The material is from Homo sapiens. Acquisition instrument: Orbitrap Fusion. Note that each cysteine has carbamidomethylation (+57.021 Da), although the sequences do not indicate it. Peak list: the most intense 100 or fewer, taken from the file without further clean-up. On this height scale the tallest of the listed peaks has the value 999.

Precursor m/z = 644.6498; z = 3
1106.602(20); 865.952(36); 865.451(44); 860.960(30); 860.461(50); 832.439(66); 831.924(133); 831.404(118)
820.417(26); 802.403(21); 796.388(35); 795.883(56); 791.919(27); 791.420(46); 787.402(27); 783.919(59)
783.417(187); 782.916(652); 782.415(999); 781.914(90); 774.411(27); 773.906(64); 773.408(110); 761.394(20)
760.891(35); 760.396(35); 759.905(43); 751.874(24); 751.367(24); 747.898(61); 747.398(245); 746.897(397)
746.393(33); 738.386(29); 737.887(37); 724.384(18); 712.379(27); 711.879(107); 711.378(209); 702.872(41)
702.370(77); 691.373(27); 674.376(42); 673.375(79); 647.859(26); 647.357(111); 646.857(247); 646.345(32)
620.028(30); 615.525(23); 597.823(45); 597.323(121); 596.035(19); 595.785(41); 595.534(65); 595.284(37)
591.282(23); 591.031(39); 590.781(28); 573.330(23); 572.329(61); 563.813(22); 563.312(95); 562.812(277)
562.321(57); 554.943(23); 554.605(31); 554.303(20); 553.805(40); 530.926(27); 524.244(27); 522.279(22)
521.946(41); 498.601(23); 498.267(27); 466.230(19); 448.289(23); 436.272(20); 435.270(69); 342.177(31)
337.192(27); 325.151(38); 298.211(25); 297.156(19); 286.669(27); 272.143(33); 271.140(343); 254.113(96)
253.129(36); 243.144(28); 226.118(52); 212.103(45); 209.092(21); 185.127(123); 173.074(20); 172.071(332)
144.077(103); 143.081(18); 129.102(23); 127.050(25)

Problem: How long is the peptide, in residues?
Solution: Residue count: 17.

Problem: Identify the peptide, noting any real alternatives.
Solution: NGVAAEVS[Phospho]PAK[Label:13C(6)15N(2)]EENPR[Label:13C(6)15N(4)]R[Label:13C(6)15N(4)] (high)

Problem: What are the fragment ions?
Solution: 782.415: y14-H3PO4++; 782.916: y14-H3PO4++ isotope; 746.897: y13-H3PO4++; 271.140: b3; 172.071: b2; 562.812: y9++; 646.857: y11-H3PO4++; 747.398: y13-H3PO4++ isotope; 711.378: y12-H3PO4++; 783.417: y14-H3PO4++ 2nd isotope; 185.127: y1; 597.323: y10-H3PO4++; 831.404: y14++; 647.357: y11-H3PO4++ isotope; 711.879: y12-H3PO4++ isotope; 144.077: a2; 254.113: b3-NH3; 563.312: y9++ isotope; 747.898: y13-H3PO4++ 2nd isotope; 783.919: y14-H3PO4++ 3rd isotope; 795.883: y13++; 860.461: y16-H3PO4++; 597.823: y10-H3PO4++ isotope; 212.103: internal NP; 553.805: y9-H2O++; 325.151: b4-NH3; 253.129: b3-H2O; 796.388: y13++ isotope; 272.143: b3 isotope; 342.177: b4; 554.605: y14+++; 860.960: y16-H3PO4++ isotope; 243.144: a3; 691.373: y5; 712.379: y12-H3PO4++ 2nd isotope; 524.244: b6-H2O; 337.192: internal AK[Label:13C(6)15N(2)]E; 820.417: y6; 647.859: y11-H3PO4++ 2nd isotope; 751.367: y12-H2O++; 751.874: y12-H2O++ isotope; 448.289: y3; 554.943: y14+++ isotope; 563.813: y9++ 2nd isotope; 802.403: y6-H2O; 1106.602: y9-H2O; 554.303: y9-H2O++ isotope; 173.074: b2 isotope; 143.081: internal AA